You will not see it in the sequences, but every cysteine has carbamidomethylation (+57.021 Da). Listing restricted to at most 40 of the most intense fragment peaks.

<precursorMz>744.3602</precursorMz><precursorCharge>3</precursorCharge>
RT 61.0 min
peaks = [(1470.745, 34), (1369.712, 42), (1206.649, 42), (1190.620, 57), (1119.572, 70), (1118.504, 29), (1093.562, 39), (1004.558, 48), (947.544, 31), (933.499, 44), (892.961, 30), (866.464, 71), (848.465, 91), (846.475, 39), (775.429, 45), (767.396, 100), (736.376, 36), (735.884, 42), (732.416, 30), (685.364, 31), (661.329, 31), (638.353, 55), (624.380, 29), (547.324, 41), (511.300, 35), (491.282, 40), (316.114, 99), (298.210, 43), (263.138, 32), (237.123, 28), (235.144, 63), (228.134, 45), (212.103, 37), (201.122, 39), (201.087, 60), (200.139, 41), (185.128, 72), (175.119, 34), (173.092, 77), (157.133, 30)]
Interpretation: AEDMSNLTYLN[-17.0265]DASVLHNLK [very low]
Measured neutral mass: 2230.059 Da
Peak labels: 173.092 a2 | 201.087 b2 | 316.114 b3 | 511.300 y4 | 624.380 y5 | 685.364 y12++ | 735.884 y13++ | 892.961 y16++ | 1093.562 y10 | 1206.649 y11 | 1369.712 y12 | 1470.745 y13

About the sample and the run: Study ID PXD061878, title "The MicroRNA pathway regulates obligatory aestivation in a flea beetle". Sampled organism(s): Psylliodes chrysocephalus. The digesting enzyme was trypsin. Recorded with HCD fragmentation (instrument: Q Exactive).